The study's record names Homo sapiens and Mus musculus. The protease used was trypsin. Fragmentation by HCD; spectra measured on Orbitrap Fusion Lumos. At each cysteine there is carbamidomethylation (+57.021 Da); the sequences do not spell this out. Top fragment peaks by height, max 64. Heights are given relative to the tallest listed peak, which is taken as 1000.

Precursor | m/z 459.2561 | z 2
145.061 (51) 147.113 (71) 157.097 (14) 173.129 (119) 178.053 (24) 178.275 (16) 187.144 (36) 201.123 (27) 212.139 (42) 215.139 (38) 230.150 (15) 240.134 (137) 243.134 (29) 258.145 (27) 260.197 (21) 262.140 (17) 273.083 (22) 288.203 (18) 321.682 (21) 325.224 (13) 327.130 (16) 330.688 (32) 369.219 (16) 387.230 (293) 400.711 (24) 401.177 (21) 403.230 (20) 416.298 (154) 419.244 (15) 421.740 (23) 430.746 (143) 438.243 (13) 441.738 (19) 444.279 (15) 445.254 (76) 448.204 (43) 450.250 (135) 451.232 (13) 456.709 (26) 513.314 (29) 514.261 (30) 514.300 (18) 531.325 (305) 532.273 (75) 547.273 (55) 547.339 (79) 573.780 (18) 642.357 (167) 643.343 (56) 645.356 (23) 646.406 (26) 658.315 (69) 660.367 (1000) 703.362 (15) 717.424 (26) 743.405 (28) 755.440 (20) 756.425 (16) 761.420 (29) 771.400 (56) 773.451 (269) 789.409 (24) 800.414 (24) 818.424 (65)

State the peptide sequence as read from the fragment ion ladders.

The precursor ion at m/z 459.2561 carries charge 2+, so its neutral mass is 916.498 Da.

Here is the y series, read from the C-terminus and starting from water plus a proton (19.018):
y1 147.113: +128.095 = K
y2 260.197: +113.084 = L/I
y3 416.298: +156.101 = R
y4 531.325: +115.027 = D
y5 660.367: +129.042 = E
y6 773.451: +113.084 = L/I
Interval from the last y ion to the full peptide (MH+): 144.05 = a gap that may be G + S (this step gives no order)

In the b series, reading runs from the N-terminus and begins at a proton (1.007):
b2 145.061: +144.054 = a gap that may be G + S (this step gives no order)
b3 258.145: +113.084 = L/I
b? 658.315: +400.170 = a stretch of undetermined residues
b? 771.400: +113.085 = L/I
Subtracting water and the last b ion from MH+: 128.09 = K

Partial sequence: <gap 144.054>LEDRLK. Each L may be isoleucine.

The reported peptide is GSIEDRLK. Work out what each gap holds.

144.054 = GS (calculated 144.053)
Peptide mass: 916.498 Da (calculated).

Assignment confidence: confident, 99%
Matched peaks:
| m/z | ion |
|---|---|
| 660.367 | y5 |
| 531.325 | y4 |
| 387.230 | y6^2+ |
| 773.451 | y6 |
| 642.357 | y5-H2O |
| 416.298 | y3 |
| 430.746 | y7^2+ |
| 240.134 | b3-H2O |
| 450.250 | parent-H2O^2+ |
| 173.129 | internal SI-CO |
| 147.113 | y1 |
| 658.315 | b6 |
| 643.343 | y5-NH3 |
| 771.400 | b7 |
| 145.061 | b2 |
| 215.139 | internal IE-CO |
| 330.688 | y5^2+ |
| 514.261 | internal IEDR |
| 513.314 | y4-H2O |
| 243.134 | internal IE |
| 743.405 | a7 |
| 258.145 | b3 |
| 201.123 | internal SI |
| 421.740 | y7-H2O^2+ |
| 401.177 | internal EDR |
| 260.197 | y2 |
| 321.682 | y5-H2O^2+ |
| 755.440 | y6-H2O |
| 514.300 | y4-NH3 |
| 756.425 | y6-NH3 |
| 230.150 | a3 |